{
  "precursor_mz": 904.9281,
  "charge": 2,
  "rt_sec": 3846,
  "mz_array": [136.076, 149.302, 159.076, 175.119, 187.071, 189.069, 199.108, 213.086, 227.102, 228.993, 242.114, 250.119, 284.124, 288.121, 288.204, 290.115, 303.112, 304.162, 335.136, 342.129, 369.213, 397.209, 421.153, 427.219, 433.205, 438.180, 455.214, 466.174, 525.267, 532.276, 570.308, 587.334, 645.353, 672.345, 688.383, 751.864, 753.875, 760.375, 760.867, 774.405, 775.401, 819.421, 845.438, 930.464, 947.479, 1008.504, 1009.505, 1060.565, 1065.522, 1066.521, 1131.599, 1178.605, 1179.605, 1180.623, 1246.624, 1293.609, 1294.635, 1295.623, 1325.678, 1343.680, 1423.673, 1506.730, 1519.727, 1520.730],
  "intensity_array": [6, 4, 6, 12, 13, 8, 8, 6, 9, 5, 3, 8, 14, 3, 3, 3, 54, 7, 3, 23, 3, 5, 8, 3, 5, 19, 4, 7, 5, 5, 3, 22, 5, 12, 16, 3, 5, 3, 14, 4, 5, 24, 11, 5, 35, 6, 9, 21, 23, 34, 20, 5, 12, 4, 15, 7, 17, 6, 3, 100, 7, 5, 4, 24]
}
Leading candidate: MGNYPDALQMTPAMLR (high)
Modifications: none
Elemental formula: C77H125N21O23S3
Cleavages seen: 12 of 15
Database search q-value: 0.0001
Observed mass: 1807.842 Da
Annotation: y1+ +R = 175.119, y2+ +L = 288.204, y5+ +PAM = 587.334, y6+ +T = 688.383, y7+ +M = 819.421, y8+ +Q = 947.479, y9+ +L = 1060.565, y10+ +A = 1131.599, y11+ +D = 1246.624, y12+ +P = 1343.680, y12++ = 672.345, y13+ +Y = 1506.730, y13++ = 753.875, b2+ +MG = 189.069, b3+ +N = 303.112, b4+ +Y = 466.174, y5-NH3+ = 570.308, y12-H2O+ = 1325.678, a4+ = 438.180, internal TP = 199.108, internal PD = 213.086, internal PDA = 284.124, internal GNY = 335.136, internal PDAL = 397.209, internal PDALQ = 525.267, imm(Y) = 136.076
Another precursor seems to contribute: DATPEDLGYAELVEER, 2+, precursor 903.92. Ions: b2+ = 187.071, b3+ = 288.121, y2+ = 304.162, y3+ = 433.205, y4+ = 532.276, y5+ = 645.353, y7+ = 845.438, y8+ = 1008.504, y9+ = 1065.522, y10+ = 1178.605, y13+ = 1519.727

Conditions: The sample: organism: Metallosphaera javensis; material: whole cells; treatment: none (host monoculture). Peptides were produced with trypsin as the protease. Acquisition: HCD on Orbitrap Exploris 480.